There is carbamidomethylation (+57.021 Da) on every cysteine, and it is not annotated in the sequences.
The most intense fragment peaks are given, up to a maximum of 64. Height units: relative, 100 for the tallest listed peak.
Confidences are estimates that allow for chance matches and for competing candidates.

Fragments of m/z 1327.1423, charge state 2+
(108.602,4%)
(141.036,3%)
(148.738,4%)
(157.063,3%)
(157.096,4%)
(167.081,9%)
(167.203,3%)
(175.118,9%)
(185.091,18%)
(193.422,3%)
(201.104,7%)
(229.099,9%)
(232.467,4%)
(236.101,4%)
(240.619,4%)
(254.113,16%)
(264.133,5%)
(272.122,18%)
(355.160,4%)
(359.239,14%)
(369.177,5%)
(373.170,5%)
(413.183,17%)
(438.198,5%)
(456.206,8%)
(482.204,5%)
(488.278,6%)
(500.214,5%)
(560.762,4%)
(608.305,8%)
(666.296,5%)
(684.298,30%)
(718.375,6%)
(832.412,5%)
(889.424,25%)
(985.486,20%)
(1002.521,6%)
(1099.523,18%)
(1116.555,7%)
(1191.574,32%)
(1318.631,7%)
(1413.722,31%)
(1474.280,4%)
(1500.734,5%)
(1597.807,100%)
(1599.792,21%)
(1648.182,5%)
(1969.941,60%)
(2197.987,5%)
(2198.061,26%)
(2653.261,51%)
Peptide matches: {"PSSPSPMPSSTPSPSLNLGNTEEAIR": 0.99}
PTMs: none
Share of listed intensity explained: 77%
Protein match: Caveolae-associated protein 2 (CAVIN2, O95810)
Location: 23-48
Taxon: Homo sapiens
Order not fixed by the main ion series: P1-S2, P6-M7, P8-T11, P12-S13, P14-L16, T21-E22, A24-I25
Explained peaks:
157.096 a2
167.081 b2-H2O
175.118 y1
185.091 b2
201.104 internal-PM-CO
229.099 internal-PM
254.113 b3-H2O
272.122 b3
359.239 y3
369.177 b4
373.170 internal-PSST
413.183 internal-PSPM
438.198 b5-H2O
456.206 b5
488.278 y4
500.214 internal-PMPSS
666.296 b7-H2O
684.298 b7
718.375 y6
832.412 y7
889.424 y8
985.486 y19^2+
1002.521 y9
1099.523 y21^2+
1116.555 y10
1191.574 y23^2+
1318.631 p-NH3^2+
1413.722 y13
1597.807 y15
2198.061 y21
2653.261 p

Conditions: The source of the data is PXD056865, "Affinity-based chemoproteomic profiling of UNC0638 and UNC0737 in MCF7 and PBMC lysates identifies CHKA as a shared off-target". The sample was sourced from Homo sapiens. Recorded for this sample: strain: peripheral blood mononuclear cells; material: whole cell lysate; extract: affinity pull-down on immobilised UNC0965 (biotinylated UNC0638). For digestion, trypsin was used. Instrument of acquisition: Q Exactive. These are deconvoluted peaks, so an ion of higher charge, the precursor included, can appear at its 1+ m/z.